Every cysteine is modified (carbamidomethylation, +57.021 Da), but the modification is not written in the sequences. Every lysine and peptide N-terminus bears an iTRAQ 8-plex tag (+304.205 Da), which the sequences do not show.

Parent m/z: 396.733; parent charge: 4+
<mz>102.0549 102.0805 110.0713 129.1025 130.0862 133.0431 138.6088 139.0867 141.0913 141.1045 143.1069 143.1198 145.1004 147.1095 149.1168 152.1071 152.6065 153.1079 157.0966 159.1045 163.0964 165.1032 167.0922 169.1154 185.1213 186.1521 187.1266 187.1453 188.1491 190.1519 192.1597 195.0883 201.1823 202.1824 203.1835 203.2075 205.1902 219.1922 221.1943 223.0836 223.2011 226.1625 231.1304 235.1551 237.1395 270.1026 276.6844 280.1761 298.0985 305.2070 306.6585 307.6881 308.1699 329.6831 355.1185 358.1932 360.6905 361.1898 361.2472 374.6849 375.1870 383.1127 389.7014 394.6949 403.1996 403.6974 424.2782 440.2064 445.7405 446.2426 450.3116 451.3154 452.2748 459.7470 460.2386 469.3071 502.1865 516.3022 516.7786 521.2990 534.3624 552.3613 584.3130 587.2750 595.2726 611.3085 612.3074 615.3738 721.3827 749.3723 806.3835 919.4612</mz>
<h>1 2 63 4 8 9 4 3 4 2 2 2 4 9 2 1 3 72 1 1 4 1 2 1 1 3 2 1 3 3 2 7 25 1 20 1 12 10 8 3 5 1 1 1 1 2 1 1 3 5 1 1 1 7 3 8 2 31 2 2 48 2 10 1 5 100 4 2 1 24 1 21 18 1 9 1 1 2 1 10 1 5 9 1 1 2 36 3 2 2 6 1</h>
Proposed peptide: FCHGILTK
Certainty: confident, 99%
Close rivals: none in contention
Mods: only the fixed ones; Calculated monoisotopic mass: 1582.9115 Da; Cleavages seen: 7 of 7; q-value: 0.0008; Neutral mass: 1582.903 Da
Fragment ions:
110.0713: imm H
133.0431: imm C(cam)
167.0922: internal HG-CO
195.0883: internal HG
226.1625: y1++
276.6844: y2++
308.1699: internal HGI
355.1185: internal CHG
375.1870: b3++
394.6949: b4-H2O++
403.6974: b4++
424.2782: a1
451.3154: y1
452.2748: b1
460.2386: b5++
516.7786: b6++
552.3613: y2
584.3130: a2
612.3074: b2
749.3723: b3
806.3835: b4
919.4612: b5

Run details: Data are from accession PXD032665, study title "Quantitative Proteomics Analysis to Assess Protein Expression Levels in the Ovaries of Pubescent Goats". Sample: Capra hircus. Experimental condition: strain: Anhui white goat; material: ovary; itraq mix: prepubertal and pubertal ovaries. Proteolysis was carried out with trypsin. Instrument used: Q Exactive HF.